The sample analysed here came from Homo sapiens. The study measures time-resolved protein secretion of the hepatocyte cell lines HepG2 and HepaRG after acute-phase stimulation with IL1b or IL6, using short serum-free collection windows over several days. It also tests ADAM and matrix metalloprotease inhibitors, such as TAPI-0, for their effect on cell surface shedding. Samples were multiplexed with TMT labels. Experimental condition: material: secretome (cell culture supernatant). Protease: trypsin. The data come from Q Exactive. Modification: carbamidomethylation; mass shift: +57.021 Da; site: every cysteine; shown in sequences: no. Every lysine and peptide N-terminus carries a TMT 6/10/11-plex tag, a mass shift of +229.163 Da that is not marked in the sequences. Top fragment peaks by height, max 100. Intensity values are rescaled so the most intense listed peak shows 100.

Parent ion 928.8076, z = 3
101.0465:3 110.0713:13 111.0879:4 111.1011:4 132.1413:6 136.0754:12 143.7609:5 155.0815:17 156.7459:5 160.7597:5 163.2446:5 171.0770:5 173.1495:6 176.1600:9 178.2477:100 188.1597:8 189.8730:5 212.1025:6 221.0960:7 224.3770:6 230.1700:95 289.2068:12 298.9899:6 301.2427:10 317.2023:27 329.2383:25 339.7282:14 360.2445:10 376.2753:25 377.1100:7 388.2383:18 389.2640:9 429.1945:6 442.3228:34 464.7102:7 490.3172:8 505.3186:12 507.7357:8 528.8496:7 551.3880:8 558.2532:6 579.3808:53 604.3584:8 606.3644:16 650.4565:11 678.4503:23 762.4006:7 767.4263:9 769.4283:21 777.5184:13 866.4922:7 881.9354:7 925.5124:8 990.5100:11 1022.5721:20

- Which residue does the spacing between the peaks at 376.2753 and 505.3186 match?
  They sit 129.0433 apart, and that matches glutamate (E) (residue mass 129.0426).

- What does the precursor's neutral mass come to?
  2783.401 Da = 3 × (m/z − 1.00728).

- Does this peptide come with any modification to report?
  Yes. The peptide carries the following: oxidation on M9.

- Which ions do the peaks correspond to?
  230.1700 → intact tag
579.3808 → b3
442.3228 → b2
329.2383 → b1
376.2753 → y1
678.4503 → b4
769.4283 → y4
1022.5721 → y7
155.0815 → PG internal
606.3644 → y3
339.7282 → b4 2+
777.5184 → b5
110.0713 → H immonium
505.3186 → y2
136.0754 → Y immonium
650.4565 → a4
301.2427 → a1
389.2640 → b5 2+
925.5124 → y6
551.3880 → a3
377.1100 → M[+15.9949]DN internal
881.9354 → b13 2+

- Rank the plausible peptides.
  VIHVVTSEM[+15.9949]DNYEPGVYTEK, probability 0.99

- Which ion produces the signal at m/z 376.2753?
  The signal at m/z 376.2753 is annotated y1: the last residue (K), charge 1+.

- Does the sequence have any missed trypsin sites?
  Zero missed sites.